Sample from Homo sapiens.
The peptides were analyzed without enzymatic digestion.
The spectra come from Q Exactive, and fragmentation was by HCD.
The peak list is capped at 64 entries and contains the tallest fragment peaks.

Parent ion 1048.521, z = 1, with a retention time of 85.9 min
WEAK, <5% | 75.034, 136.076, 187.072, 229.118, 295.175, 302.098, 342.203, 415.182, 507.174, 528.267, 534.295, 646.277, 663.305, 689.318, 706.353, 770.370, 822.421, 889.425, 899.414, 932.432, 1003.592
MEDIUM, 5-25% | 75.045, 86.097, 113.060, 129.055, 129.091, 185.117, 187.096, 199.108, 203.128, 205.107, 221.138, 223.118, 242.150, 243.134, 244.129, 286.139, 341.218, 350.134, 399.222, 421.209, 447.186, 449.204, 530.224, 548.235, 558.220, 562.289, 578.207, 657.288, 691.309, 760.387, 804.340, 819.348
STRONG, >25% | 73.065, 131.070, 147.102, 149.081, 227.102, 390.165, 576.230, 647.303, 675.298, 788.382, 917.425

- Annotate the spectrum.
  822.421 y7, 227.102 b2 +PE, 576.230 b5 +GEY, 675.298 b6 +V, 804.340 b7 +E, 917.425 b8 +L, 558.220 b5-H2O, 657.288 b6-H2O, 899.414 b8-H2O, 199.108 a2, 548.235 a5, 647.303 a6, 889.425 a8, 342.203 internal VEL, 350.134 internal GEY, 449.204 internal GEYV, 86.097 immonium L/I, 136.076 immonium Y

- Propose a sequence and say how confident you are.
  PEGEYVELL (0.95)

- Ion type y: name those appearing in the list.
  y7.

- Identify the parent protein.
  Rho guanine nucleotide exchange factor 40 (ARHGEF40, Q8TER5), residues 238 to 246.

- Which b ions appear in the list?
  b2, b5, b6, b7 and b8.